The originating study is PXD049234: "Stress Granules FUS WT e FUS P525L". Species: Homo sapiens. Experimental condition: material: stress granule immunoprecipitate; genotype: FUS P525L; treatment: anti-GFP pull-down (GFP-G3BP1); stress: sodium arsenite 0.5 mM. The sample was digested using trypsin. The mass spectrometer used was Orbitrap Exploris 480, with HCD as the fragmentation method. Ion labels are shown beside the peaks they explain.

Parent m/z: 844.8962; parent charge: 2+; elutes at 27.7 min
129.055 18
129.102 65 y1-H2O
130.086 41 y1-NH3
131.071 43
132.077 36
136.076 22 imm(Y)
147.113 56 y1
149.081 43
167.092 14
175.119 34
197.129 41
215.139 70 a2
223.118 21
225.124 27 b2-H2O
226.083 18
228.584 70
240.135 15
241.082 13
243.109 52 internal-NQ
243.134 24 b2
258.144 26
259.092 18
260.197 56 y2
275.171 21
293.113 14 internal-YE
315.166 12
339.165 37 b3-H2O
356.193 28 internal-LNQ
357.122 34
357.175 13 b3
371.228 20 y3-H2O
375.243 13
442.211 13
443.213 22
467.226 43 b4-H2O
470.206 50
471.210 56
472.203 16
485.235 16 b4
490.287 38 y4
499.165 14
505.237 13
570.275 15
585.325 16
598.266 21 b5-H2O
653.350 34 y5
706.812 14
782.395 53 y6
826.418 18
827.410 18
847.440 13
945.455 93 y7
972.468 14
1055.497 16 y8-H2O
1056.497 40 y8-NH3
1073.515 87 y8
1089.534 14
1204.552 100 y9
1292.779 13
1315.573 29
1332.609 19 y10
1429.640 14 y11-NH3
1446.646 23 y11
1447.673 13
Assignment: ELNQMQYEYTELK - firm
PTMs: none
Formula: C74H113N17O26S
Precursor mass error: +0.9 ppm
Bond coverage: 10 of 12